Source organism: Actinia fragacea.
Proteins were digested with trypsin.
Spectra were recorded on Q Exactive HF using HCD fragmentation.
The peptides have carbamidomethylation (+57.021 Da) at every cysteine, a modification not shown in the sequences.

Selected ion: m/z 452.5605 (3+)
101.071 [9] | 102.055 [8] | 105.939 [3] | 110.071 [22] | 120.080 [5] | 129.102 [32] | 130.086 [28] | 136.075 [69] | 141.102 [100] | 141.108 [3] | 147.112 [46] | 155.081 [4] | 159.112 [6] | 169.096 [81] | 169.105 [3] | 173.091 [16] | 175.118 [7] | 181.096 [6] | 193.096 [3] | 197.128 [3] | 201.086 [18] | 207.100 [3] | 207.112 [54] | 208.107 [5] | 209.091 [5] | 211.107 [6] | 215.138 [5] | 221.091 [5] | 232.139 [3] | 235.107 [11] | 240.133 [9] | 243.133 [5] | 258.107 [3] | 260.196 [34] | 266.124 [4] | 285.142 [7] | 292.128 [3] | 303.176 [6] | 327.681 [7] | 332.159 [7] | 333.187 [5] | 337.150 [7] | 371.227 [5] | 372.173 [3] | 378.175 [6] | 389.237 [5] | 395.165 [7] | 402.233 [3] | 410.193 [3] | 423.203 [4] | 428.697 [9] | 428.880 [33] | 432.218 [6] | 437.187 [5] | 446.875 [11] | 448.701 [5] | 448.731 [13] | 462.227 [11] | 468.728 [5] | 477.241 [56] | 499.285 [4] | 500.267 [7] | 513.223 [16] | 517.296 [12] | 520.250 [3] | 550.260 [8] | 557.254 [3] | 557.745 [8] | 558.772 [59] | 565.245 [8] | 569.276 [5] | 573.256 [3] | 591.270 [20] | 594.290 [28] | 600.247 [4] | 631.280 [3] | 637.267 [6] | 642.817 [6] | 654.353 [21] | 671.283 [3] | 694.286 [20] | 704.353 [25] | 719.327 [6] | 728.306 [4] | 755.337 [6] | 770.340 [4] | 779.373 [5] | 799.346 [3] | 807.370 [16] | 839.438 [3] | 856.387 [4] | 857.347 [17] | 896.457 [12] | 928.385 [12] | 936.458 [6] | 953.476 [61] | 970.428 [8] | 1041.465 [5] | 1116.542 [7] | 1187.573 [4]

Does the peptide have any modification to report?
No, there is none to report.

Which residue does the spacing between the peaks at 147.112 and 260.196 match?
For a gap of 113.084, the match is leucine or isoleucine (L/I), with residue mass 113.084.

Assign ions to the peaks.
101.07 [immonium Q]; 102.06 [immonium E]; 110.07 [immonium H]; 129.10 [y1-H2O]; 130.09 [y1-NH3]; 136.08 [immonium Y]; 141.10 [a2]; 147.11 [y1]; 169.10 [b2]; 193.10 [int YG-CO]; 207.11 [int AY-CO]; 215.14 [int EI-CO]; 221.09 [int YG]; 235.11 [int AY]; 240.13 [b3]; 243.13 [int EI]; 258.11 [int QE]; 260.20 [y2]; 266.12 [int QH]; 292.13 [int AYG]; 327.68 [y5²⁺]; 332.16 [int PAY]; 371.23 [y3-H2O]; 389.24 [y3]; 395.17 [int HQE]; 428.88 [y12³⁺]; 448.73 [y8²⁺]; 468.73 [y9-NH3²⁺]; 477.24 [y9²⁺]; 499.29 [y4-H2O]; 500.27 [y4-NH3]; 517.30 [y4]; 550.26 [y10-NH3²⁺]; 558.77 [y10²⁺]; 594.29 [y11²⁺]; 642.82 [y12²⁺]; 654.35 [y5]; 839.44 [y7]; 896.46 [y8]; 953.48 [y9]; 1116.54 [y10]; 1187.57 [y11]

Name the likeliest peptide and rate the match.
APAYGGGQHQEIK (99%)